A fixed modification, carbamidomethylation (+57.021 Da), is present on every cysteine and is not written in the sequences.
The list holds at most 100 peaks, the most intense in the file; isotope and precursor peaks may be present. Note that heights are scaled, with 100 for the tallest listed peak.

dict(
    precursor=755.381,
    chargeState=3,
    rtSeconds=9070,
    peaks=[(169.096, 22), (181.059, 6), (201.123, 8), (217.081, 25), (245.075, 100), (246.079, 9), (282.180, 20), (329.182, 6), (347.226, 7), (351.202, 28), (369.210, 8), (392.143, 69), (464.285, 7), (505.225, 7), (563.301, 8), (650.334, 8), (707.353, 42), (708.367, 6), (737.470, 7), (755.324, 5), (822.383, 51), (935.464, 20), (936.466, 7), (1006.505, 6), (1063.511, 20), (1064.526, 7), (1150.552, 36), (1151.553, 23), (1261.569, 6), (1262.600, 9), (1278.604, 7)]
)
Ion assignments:
m/z 245.075: b2
m/z 392.143: b3
m/z 822.383: y8
m/z 707.353: y7
m/z 1150.552: y12
m/z 217.081: a2
m/z 1151.553: y12 isotope
m/z 169.096: int. PA
m/z 282.180: int. LPA
m/z 935.464: y9
m/z 1063.511: y11
m/z 246.079: b2 isotope
m/z 201.123: int. LS
m/z 369.210: int. PALS
m/z 650.334: y6
m/z 563.301: y5
m/z 347.226: y3
m/z 1278.604: y13
m/z 505.225: b4
m/z 936.466: y9 isotope
m/z 329.182: int. SLQ
m/z 1261.569: y13-NH3
m/z 1006.505: y10
Top hit: DEFLPALSLQSGALDGSSESLK
P(correct): 0.99
Matched intensity: 87%
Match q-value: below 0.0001
Protein match: Ankyrin 2 (ANK2, F7H4E8)
Residues: 2181-2202
Organism: Macaca mulatta
Precursor neutral mass: 2263.121 Da
Stretches of unproven order: D1-E2, P5-L9, S18-E19, S20-K22

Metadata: The study covers Macaca mulatta and Rattus norvegicus. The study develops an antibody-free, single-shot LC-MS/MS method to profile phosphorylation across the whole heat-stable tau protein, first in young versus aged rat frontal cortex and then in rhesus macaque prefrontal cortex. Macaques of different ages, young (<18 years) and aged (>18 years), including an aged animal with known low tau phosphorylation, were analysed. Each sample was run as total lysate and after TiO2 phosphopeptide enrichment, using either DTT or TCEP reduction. Conditions of this sample: material: dorsolateral prefrontal cortex; time: 19.5 years of age; age group: aged, low tau phosphorylation; extract: heat-stable fraction, total lysate (unenriched). Enzymatic digestion was performed using trypsin. MS/MS acquired on Q Exactive.